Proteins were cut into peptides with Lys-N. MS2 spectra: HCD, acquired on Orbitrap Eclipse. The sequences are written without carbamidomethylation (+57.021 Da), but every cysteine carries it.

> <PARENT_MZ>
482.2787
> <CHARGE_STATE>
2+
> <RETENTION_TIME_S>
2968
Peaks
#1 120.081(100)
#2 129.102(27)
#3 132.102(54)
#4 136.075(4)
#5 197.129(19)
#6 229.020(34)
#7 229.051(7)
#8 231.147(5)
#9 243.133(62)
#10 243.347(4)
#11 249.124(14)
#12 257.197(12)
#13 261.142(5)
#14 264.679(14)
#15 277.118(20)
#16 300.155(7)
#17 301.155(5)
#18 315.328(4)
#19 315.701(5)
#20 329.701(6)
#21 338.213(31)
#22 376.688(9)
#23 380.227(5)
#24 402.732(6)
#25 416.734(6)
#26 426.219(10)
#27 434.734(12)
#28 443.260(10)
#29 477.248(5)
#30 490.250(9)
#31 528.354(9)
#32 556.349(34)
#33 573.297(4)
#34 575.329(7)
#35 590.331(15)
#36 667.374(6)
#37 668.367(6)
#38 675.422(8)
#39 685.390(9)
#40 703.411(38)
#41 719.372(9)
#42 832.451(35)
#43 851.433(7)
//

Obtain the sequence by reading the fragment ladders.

Precursor m/z 482.2787 at 2+ works out to 962.543 Da neutral mass.

b series, N-terminal end first, starting from the mass of a proton (1.007):
b2 257.197: +256.190 = perhaps K + K
b 443.260: +186.063 = a gap that fits W, or A + D, or E + G (order open)
b 556.349: +113.089 = L/I
b 703.411: +147.062 = F
b 832.451: +129.040 = E
Remaining mass between the last b ion and MH+ - H2O: 113.09 = L/I

These singly charged ions give only part of the sequence: [256.190 Da][186.063 Da]LFEL. L = Leu or Ile.

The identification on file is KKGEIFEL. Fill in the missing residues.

256.190: KK, 256.190 by calculation
186.063: GE, 186.064 by calculation
Whole peptide: calculated 962.544 Da, measured 962.543.

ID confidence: very high
Peak annotations:
120.08 → imm F
132.10 → y1
243.13 → y2-H2O
249.12 → internal-FE-CO
257.20 → b2
261.14 → y2
277.12 → internal-FE
300.16 → internal-GEI
416.73 → b7^2
443.26 → b4
556.35 → b5
675.42 → a6
685.39 → b6-H2O
703.41 → b6
832.45 → b7